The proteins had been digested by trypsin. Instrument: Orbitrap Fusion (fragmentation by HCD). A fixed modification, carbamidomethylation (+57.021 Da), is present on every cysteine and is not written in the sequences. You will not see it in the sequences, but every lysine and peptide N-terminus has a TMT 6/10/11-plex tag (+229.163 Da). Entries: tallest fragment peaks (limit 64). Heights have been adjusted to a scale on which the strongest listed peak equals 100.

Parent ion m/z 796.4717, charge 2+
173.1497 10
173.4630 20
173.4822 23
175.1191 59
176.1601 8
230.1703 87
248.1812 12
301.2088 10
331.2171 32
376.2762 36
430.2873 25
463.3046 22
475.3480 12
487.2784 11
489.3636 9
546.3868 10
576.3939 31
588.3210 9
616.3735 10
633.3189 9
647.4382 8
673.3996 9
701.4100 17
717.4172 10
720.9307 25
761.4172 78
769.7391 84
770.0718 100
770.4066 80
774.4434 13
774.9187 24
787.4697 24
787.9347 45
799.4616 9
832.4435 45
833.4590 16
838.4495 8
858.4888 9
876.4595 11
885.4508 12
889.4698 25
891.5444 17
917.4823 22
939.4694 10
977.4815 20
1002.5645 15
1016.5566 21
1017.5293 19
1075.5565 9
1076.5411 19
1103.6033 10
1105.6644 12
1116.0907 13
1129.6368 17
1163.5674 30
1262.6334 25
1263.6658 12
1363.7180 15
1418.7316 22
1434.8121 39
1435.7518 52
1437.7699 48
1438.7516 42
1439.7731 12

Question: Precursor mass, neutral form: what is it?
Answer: The value is 1590.929 Da, the product of (m/z − 1.00728) and 2.

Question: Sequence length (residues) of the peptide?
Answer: It has 11 residues.

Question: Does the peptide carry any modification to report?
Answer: None.

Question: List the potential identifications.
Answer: AGETLSEVLSK
Certainty: 99%
Other candidates: none

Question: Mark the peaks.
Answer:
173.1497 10 none
173.4630 20 none
173.4822 23 none
175.1191 59 none
176.1601 8 none
230.1703 87 intact tag
248.1812 12 none
301.2088 10 b1
331.2171 32 none
376.2762 36 y1
430.2873 25 none
463.3046 22 y2
475.3480 12 none
487.2784 11 b3
489.3636 9 none
546.3868 10 none
576.3939 31 y3
588.3210 9 b4
616.3735 10 none
633.3189 9 none
647.4382 8 none
673.3996 9 none
701.4100 17 b5
717.4172 10 none
720.9307 25 none
761.4172 78 none
769.7391 84 none
770.0718 100 none
770.4066 80 none
774.4434 13 none
774.9187 24 none
787.4697 24 parent-18^2
787.9347 45 none
799.4616 9 none
832.4435 45 none
833.4590 16 none
838.4495 8 none
858.4888 9 none
876.4595 11 none
885.4508 12 none
889.4698 25 none
891.5444 17 y6
917.4823 22 b7
939.4694 10 none
977.4815 20 none
1002.5645 15 none
1016.5566 21 b8
1017.5293 19 none
1075.5565 9 none
1076.5411 19 none
1103.6033 10 none
1105.6644 12 y8
1116.0907 13 none
1129.6368 17 b9
1163.5674 30 none
1262.6334 25 none
1263.6658 12 none
1363.7180 15 none
1418.7316 22 none
1434.8121 39 none
1435.7518 52 none
1437.7699 48 none
1438.7516 42 none
1439.7731 12 none

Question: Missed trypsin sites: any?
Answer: No missed sites.